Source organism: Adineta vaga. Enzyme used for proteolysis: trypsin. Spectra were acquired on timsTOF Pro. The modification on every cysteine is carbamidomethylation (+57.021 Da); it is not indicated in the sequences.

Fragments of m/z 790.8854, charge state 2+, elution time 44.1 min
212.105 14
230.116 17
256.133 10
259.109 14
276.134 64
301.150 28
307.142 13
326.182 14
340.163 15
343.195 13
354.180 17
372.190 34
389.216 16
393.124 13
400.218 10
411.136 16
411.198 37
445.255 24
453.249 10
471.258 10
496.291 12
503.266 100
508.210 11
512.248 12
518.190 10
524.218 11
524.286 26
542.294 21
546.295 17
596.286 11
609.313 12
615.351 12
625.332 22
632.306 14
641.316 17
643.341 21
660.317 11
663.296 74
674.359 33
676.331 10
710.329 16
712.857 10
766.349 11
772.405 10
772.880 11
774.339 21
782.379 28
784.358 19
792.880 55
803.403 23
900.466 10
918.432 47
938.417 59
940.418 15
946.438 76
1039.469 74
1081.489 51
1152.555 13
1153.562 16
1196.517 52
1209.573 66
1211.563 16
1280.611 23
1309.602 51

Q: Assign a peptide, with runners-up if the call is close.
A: GTAAAGLTFQCPVCK (confident)

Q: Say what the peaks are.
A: b3-18 = 212.105, b3 = 230.116, internal-FQ = 276.134, b4 = 301.150, y2 = 307.142, internal-AGLT = 343.195, b5-18 = 354.180, b5 = 372.190, b6-18 = 411.198, y4 = 503.266, b7-18 = 524.286, b7 = 542.294, y10-18^2 = 596.286, a8 = 615.351, b8-18 = 625.332, b8 = 643.341, y5 = 663.296, y12^2 = 676.331, b9-18 = 772.405, b10-18 = 900.466, y7 = 938.417, y8 = 1039.469, y9 = 1152.555, y9 iso1 = 1153.562, y10 = 1209.573, y11 = 1280.611

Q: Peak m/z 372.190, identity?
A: The peak at m/z 372.190 comes from b5, that is, the first 5 residues (GTAAA), charge 1+.

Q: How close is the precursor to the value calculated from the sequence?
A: The calculated value is m/z 790.8816, and the resulting error is +4.8 ppm.